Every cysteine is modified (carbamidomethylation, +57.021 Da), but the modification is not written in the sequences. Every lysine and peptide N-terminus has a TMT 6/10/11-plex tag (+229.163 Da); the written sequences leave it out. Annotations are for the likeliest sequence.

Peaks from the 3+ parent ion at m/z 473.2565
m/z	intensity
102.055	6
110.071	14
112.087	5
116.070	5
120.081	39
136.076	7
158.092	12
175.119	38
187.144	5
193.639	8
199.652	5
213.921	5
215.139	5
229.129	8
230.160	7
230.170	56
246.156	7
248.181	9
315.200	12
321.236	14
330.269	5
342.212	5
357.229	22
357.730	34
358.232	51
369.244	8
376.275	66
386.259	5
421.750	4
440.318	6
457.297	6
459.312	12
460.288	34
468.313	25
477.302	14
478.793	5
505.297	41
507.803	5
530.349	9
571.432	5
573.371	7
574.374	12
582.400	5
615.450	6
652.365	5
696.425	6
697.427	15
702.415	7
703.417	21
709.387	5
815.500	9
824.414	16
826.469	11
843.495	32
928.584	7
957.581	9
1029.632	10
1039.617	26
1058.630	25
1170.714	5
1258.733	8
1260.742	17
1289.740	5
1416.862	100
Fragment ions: y1 (376.275); whole tag (230.170); b2 (358.232); b3 (505.297); immonium F (120.081); b6 (824.414); a3 (477.302); y2-CH4SO (459.312); y3-CH4SO (530.349); b4 (652.365); b5 (709.387)
Call: AGFFGDAM(ox)K (99%)
PTMs: oxidation on M8
Calculated monoisotopic mass: 1416.7477 Da
Intensity explained: 31%
Bonds covered: 6 of 8
Protein match: Basement membrane-specific heparan sulfate proteoglycan core protein (HSPG2, P98160)
Position in protein: 797-805

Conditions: Species: Homo sapiens. Sample conditions: material: esophageal biopsy; multiplexed: Barrett's esophagus, paired adjacent normal and non-Barrett's control biopsies. Digestion: trypsin. MS instrument: Q Exactive HF-X. Charge deconvolution was applied to those fragments whose charge was readable.